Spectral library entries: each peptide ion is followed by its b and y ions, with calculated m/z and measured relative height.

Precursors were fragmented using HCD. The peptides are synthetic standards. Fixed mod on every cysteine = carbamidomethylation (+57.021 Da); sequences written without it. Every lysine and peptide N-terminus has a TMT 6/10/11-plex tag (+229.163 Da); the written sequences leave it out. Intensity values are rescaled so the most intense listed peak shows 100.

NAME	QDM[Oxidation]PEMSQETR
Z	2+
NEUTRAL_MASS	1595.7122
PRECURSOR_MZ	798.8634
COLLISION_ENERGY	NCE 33
#peak_mz;Abundance (%);Annotation
175.1190;23;y1
276.1666;35;y2
358.2288;27;b1
405.2092;3;y3
473.2557;100;b2
620.2998;22;y5
751.3403;16;y6
846.3865;7;b5
977.4269;27;b6
1124.4711;16;y9
1239.4980;7;y10
1321.5602;5;b9

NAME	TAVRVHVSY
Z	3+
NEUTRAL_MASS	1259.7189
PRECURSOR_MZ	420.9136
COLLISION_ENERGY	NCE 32
#peak_mz;Abundance (%);Annotation
182.0812;20;y1
269.1132;13;y2
329.2159;11;b4^2
378.7501;5;b5^2
402.2550;3;b2
447.2796;100;b6^2
496.8138;9;b7^2
501.3234;2;b3
540.3298;8;b8^2
756.4929;2;b5
893.5519;3;b6

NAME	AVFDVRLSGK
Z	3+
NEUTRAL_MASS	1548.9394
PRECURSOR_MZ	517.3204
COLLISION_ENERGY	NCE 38
#peak_mz;Abundance (%);Annotation
301.2073;5;b1
376.2757;1;y1
395.2608;1;y5^2
400.2757;6;b2
433.2972;4;y2
444.7950;100;y6^2
459.2740;2;b6^2
520.3292;9;y3
547.3442;4;b3
625.3770;1;y9^2
633.4133;7;y4
662.3711;40;b4
761.4395;1;b5

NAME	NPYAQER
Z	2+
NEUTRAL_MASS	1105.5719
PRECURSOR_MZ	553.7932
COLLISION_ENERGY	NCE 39
#peak_mz;Abundance (%);Annotation
175.1190;68;y1
304.1616;6;y2
344.2131;100;b1
432.2201;7;y3
441.2659;10;b2
503.2572;10;y4
604.3292;35;b3
666.3206;8;y5
675.3663;36;b4
763.3734;86;y6
803.4249;20;b5
932.4675;18;b6

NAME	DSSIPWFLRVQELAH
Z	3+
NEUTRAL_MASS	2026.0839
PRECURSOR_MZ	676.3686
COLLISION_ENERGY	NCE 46
#peak_mz;Abundance (%);Annotation
156.0768;100;y1
227.1139;13;y2
345.1971;12;b1
432.2292;12;b2
519.2612;44;b3
632.3453;36;b4
666.3691;8;b9^2
715.9033;2;b10^2
729.3980;3;b5
779.9326;7;b11^2
844.4539;12;b12^2
900.9959;2;b13^2
915.4774;7;b6
1062.5458;4;b7

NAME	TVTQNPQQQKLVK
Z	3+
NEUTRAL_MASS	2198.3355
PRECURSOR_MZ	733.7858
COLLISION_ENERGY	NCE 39
#peak_mz;Abundance (%);Annotation
331.2179;73;b1
376.2757;89;y1
430.2863;55;b2
473.3467;15;y4^2
475.3441;44;y2
531.3340;40;b3
537.3760;17;y5^2
588.4282;46;y3
601.4053;25;y6^2
659.3926;62;b4
665.4346;3;y7^2
713.9609;80;y8^2
770.9824;23;y9^2
773.4355;100;b5
806.4646;27;b10^2
835.0117;11;y10^2
863.0066;16;b11^2
870.4882;3;b6
885.5355;20;y11^2
912.5408;13;b12^2
935.0698;12;y12^2
945.6861;16;y4
998.5468;12;b7
1073.7446;8;y5
1126.6053;5;b8
1201.8032;7;y6
1254.6639;4;b9
1426.9146;10;y8

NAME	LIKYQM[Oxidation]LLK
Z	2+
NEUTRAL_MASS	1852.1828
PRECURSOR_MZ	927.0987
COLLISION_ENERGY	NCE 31
#peak_mz;Abundance (%);Annotation
343.2543;27;b1
376.2757;100;y1
456.3383;26;b2
489.3598;24;y2
602.4438;13;y3
682.9224;9;b7^2
699.4332;14;y7^2
739.4645;28;b8^2
749.4792;6;y4
755.9752;20;y8^2
813.5963;42;b3
877.5378;7;y5
976.6595;28;b4
1040.6012;20;y6
1104.7181;19;b5
1251.7535;7;b6
1364.8376;11;b7
1397.8590;10;y7
1477.9216;22;b8
1510.9431;11;y8

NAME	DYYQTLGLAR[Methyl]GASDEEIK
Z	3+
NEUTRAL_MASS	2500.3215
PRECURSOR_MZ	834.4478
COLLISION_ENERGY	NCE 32
#peak_mz;Abundance (%);Annotation
345.1971;37;b1
376.2757;36;y1
489.3598;25;y2
508.2605;21;b2
618.4024;14;y3
671.3238;15;b3
712.8904;11;b10^2
744.9146;18;y12^2
747.4450;46;y4
801.4567;19;y13^2
820.4357;19;b13^2
851.9805;28;y14^2
877.9492;100;b14^2
900.4301;16;b5
916.0098;13;y15^2
942.4705;15;b15^2
949.5040;10;y6
997.5414;29;y16^2
1006.9918;38;b16^2
1013.5141;14;b6
1063.5338;19;b17^2
1070.5356;16;b7
1077.5625;29;y8
1079.0731;47;y17^2
1183.6196;8;b8
1254.6567;8;b9